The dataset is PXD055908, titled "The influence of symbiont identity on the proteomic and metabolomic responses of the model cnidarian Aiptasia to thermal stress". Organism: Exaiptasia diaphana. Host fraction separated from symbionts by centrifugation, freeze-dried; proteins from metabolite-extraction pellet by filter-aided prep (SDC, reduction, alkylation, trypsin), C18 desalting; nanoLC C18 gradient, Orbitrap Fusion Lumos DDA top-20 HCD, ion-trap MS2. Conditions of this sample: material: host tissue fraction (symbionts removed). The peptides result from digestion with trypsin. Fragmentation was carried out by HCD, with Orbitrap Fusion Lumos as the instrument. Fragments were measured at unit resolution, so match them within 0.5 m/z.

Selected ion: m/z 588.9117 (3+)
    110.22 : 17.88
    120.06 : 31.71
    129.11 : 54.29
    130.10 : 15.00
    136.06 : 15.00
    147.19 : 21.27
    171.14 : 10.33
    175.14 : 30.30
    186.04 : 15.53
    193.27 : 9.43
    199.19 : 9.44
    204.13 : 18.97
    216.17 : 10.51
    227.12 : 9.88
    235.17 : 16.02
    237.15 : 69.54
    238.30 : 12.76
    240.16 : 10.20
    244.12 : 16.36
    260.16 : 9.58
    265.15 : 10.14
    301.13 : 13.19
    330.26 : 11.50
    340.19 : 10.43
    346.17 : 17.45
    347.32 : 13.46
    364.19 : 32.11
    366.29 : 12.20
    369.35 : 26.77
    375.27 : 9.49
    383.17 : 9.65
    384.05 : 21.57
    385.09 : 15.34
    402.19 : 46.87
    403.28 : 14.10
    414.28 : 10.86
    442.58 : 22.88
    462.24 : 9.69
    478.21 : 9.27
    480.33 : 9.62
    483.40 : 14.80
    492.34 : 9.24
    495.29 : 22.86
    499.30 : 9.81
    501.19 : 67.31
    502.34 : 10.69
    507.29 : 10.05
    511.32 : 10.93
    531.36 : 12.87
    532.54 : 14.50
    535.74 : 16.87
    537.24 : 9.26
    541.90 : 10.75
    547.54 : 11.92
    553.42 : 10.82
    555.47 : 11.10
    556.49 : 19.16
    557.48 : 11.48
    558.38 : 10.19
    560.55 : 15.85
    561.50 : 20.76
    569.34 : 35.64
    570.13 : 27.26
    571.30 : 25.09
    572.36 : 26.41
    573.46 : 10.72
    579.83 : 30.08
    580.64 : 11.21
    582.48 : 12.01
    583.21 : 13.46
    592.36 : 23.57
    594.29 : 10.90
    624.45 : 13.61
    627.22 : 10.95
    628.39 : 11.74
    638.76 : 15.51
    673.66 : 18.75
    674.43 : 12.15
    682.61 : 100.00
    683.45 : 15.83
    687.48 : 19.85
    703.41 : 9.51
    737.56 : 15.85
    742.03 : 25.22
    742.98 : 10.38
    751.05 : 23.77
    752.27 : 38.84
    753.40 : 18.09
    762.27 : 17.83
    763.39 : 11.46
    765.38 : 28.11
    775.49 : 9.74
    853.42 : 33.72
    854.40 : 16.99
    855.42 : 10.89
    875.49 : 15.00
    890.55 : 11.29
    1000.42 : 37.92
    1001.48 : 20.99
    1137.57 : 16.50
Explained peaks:
- y11^2, 682.61
- a2, 237.15
- y8^2 or y12^3, 501.19
- y1-H2O, 129.11
- b3, 402.19
- y6, 752.27
- y8, 1000.42
- y9^2, 569.34
- y7, 853.42
- y3, 364.19
- immonium F, 120.06
- b6, 765.38
- y12^2, 751.05
- y5, 592.36
- y1, 147.19
- y8 13C, 1001.48
- y2, 204.13
- y6 13C, 753.40
- immonium H, 110.22
- y3-H2O, 346.17
- y7 13C, 854.40
- y9, 1137.57
- immonium Y, 136.06
- b3 13C, 403.28
- prec-H2O^3, 583.21
- b5, 628.39
- b2, 265.15
- b8^2, 507.29
- b4, 499.30
- b6^2, 383.17
- y4, 478.21
Potential peptides:
1. TYHPEHFTC[Carbamidomethyl]NNC[Carbamidomethyl]GK (confidence 99%)
Mods: carbamidomethylation on C9 and carbamidomethylation on C12
Chemical formula: C74H105N23O24S2
Calculated mass: 1763.7144 Da
Mass error: -0.7 ppm
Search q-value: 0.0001
Residues the ladder does not order: T1-Y2